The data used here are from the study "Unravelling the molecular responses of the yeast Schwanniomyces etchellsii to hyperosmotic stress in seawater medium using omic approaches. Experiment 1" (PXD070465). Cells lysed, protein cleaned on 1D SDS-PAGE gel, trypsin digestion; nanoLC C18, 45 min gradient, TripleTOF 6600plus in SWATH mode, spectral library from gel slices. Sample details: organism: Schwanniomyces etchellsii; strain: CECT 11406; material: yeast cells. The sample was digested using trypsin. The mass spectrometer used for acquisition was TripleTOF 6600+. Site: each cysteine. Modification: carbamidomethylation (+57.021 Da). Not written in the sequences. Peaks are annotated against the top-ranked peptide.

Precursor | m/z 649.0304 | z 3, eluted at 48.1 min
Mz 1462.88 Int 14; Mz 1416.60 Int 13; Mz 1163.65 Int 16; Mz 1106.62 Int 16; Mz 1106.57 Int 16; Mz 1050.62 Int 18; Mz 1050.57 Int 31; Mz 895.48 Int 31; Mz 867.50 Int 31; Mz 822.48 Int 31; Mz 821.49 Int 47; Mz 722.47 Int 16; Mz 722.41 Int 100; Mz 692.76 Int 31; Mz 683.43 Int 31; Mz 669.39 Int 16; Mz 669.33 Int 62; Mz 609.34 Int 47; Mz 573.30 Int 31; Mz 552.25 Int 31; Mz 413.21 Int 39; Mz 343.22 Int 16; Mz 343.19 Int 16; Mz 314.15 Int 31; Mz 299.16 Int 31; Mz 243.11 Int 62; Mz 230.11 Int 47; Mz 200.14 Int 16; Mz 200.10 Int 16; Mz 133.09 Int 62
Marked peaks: y5 at 609.34, y6 +I at 722.41, y7 +V at 821.49, b2 +NQ at 243.11, b3 +A at 314.15, b4 +V at 413.21, b7 +AQG at 669.33, b9 +IL at 895.48, a9 at 867.50, QA internal at 200.10, TQ internal at 230.11
Leading candidate: NQAVAQGILTQVISSIFR - good
PTMs: none
Formula: C86H145N25O26
Mass error: -5.1 ppm
Matched intensity: 53%
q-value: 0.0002
Order not shown by the fragments: N1-Q2, A5-G7, T10-Q11, S14-R18